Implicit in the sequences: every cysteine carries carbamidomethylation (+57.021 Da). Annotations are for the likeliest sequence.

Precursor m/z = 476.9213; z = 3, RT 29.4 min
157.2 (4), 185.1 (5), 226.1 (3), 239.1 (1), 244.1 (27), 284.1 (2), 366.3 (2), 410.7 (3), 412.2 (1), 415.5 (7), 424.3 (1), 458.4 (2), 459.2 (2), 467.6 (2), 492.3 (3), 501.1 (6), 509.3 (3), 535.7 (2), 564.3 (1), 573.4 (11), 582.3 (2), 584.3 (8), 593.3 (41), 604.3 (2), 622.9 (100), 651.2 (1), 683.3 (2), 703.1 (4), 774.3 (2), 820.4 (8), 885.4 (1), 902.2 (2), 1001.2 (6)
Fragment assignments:
m/z 157.2: a(2)
m/z 185.1: b(2)
m/z 226.1: y(2)-H2O
m/z 244.1: y(2)
m/z 284.1: b(3)
m/z 410.7: b(8) 2+
m/z 412.2: b(4)
m/z 492.3: b(9) 2+
m/z 509.3: y(9) 2+
m/z 535.7: b(10) 2+
m/z 573.4: y(10) 2+
m/z 582.3: b(6)
m/z 584.3: b(11)-H2O 2+
m/z 593.3: b(11) 2+
m/z 622.9: y(11) 2+
m/z 820.4: b(8)
Candidate: AIVQAVTHYSDPK
Estimated confidence: 0.99
Runners-up: n/a
Mass error: +0.8 ppm; Intensity explained: 83%; Bond coverage: 8 of 12; Neutral mass: 1427.742 Da

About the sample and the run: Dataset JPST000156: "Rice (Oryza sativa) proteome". Sample: Oryza sativa. Digested with trypsin. Instrument used: LTQ Orbitrap. Fragmentation used: CID. Expect fragment mass errors of up to 0.5 m/z.